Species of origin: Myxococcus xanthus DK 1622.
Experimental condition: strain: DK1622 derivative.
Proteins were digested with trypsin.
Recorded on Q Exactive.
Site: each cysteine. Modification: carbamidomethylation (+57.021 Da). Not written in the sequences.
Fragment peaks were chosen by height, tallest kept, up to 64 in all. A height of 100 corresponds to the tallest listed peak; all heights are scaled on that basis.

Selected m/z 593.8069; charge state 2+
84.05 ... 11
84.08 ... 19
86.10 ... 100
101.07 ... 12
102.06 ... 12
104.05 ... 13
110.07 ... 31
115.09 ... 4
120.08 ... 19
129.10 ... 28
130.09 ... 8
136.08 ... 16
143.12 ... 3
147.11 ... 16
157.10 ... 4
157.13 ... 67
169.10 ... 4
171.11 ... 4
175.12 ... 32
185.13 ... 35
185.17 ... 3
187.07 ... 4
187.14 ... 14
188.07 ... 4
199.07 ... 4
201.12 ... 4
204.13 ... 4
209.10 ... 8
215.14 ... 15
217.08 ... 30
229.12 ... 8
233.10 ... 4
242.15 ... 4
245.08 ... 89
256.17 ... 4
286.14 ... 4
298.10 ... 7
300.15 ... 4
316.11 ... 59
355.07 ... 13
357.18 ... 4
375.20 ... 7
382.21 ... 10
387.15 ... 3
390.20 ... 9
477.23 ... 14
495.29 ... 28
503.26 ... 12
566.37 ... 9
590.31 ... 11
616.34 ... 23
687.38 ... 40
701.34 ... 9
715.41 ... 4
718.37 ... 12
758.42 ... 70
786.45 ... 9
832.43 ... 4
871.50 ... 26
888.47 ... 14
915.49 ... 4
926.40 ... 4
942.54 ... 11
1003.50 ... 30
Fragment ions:
m/z 84.05: imm. E-H2O
m/z 86.10: imm. L/I
m/z 101.07: imm. Q
m/z 102.06: imm. E
m/z 175.12: y1
m/z 217.08: a2
m/z 242.15: internal LQ
m/z 245.08: b2
m/z 256.17: internal ALA
m/z 298.10: b3-H2O
m/z 316.11: b3
m/z 375.20: y3
m/z 503.26: y4
m/z 616.34: y5
m/z 687.38: y6
m/z 758.42: y7
m/z 871.50: y8
m/z 942.54: y9
Match: DEALAALQAER [99%]
Calculated mass: 1185.5990 Da; Error: +0.2 ppm; Backbone bonds with an ion: 8 of 10; Protein match: Uncharacterized protein (MXAN_0159, Q1DFY1); Position in protein: 114-124; Species: Myxococcus xanthus; Stretches of unproven order: D1-E2, A9-E10
Probable co-eluting peptide: ALDGLQLSGGEK (2+), giving y1 147.11, b2 185.13, b3 300.15, b4 357.18, y4 390.20, y5 477.23, y6 590.31, y7 718.37, y9 888.47, y10 1003.50